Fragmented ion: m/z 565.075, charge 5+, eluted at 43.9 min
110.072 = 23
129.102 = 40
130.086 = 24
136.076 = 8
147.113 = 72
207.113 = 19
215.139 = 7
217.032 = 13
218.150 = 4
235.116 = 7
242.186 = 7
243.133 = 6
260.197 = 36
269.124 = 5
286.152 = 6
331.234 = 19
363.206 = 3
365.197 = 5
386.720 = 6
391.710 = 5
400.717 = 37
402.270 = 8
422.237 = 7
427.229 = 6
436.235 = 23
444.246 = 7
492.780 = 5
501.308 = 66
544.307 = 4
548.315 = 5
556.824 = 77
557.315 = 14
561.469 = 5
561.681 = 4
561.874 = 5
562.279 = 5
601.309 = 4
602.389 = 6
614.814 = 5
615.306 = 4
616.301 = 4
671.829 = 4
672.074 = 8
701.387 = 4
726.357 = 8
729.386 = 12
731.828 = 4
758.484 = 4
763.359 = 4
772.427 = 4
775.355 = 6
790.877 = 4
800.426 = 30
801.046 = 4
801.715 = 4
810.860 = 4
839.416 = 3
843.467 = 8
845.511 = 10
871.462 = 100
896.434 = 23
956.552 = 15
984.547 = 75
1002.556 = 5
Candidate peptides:
* HPWISHRSTVASCMHRQETVDCLK (90%)
Calculated mass: 2820.3370 Da
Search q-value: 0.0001
From protein: Calcium/calmodulin-dependent protein kinase type II subunit alpha (Camk2a, P11798)
Order taken from the database: H1-P2, S5-V10, C13-M14, H15-D21
Peak identities: y1 (147.113), y1-H2O (129.102), y2 (260.197), y1-NH3 (130.086), Imm-H (110.072), b2 (235.116), y2-H2O (242.186), y13^2 (775.355), parent-H2O^5 (561.469), y10^2 (614.814), b12-NH3^2 (671.829), y20^3 (763.359), y12^2 (731.828), y21^3 (801.046), b10^2 (601.309), y14^2 (810.860), y3 (363.206)
Further peaks fit a co-eluting peptide: ERSGVSLAALK/2 at m/z 565.83, with b2 (286.152), y3 (331.234), y4 (402.270), y6 (602.389), b6 (616.301), b7 (729.386), b8 (800.426), y9 (845.511), b9 (871.462), b10 (984.547)

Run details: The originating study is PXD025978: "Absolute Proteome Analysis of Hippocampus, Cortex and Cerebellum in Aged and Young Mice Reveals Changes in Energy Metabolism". The specimen is from Mus musculus. Sample details: strain: C57BL/10J; extract: SDS lysate, MED FASP LysC and trypsin digest. The digesting enzyme was trypsin. Spectra from Q Exactive HF, fragmentation method HCD.